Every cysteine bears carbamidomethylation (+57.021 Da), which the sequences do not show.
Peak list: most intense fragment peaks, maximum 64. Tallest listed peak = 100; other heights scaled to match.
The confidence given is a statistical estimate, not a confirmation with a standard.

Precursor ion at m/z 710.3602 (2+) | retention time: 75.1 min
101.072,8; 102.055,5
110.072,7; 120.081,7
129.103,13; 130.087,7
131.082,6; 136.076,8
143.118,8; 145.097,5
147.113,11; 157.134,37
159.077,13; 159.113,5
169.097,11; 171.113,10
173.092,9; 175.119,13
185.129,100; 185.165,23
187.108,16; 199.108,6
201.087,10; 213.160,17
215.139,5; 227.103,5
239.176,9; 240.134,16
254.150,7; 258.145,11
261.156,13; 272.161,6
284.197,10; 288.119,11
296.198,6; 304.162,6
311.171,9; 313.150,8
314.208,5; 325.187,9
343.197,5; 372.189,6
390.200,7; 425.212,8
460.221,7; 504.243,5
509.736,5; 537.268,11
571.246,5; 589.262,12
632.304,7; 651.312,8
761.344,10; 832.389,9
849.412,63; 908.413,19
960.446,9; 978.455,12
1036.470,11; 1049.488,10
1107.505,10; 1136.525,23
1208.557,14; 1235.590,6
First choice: IAVSAEPTNFENK (very strong, 99%)
Mods: none
Molecular formula: C62H98N16O22
Calculated monoisotopic mass: 1418.7042 Da
Precursor error: +1.2 ppm
Cleavages seen: 10 of 12
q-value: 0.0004
Observed mass: 1418.706 Da
Fragment assignments: [(102.055, "imm. E"), (120.081, "imm. F"), (129.103, "y1-H2O"), (130.087, "y1-NH3"), (131.082, "internal SA-CO"), (143.118, "internal AV-CO"), (147.113, "y1"), (157.134, "a2"), (159.077, "internal SA"), (159.113, "internal VS-CO"), (169.097, "internal VS-H2O"), (171.113, "internal AV"), (173.092, "internal AE-CO"), (185.129, "b2"), (187.108, "internal VS"), (199.108, "internal PT"), (201.087, "internal AE"), (227.103, "internal EP"), (240.134, "internal AVS-H2O"), (258.145, "internal AVS"), (261.156, "y2"), (284.197, "b3"), (288.119, "internal SAE"), (313.150, "internal PTN"), (372.189, "y3-H2O"), (390.200, "y3"), (425.212, "y7++"), (460.221, "internal PTNF"), (537.268, "y4"), (589.262, "internal PTNFE"), (651.312, "y5"), (832.389, "y7-NH3"), (849.412, "y7"), (960.446, "y8-H2O"), (978.455, "y8"), (1049.488, "y9"), (1136.525, "y10"), (1235.590, "y11")]

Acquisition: Organisms in this study: Caenorhabditis elegans and Homo sapiens. The proteins underwent trypsin digestion. The peptide ions were fragmented by HCD; the mass spectrometer was Q Exactive HF.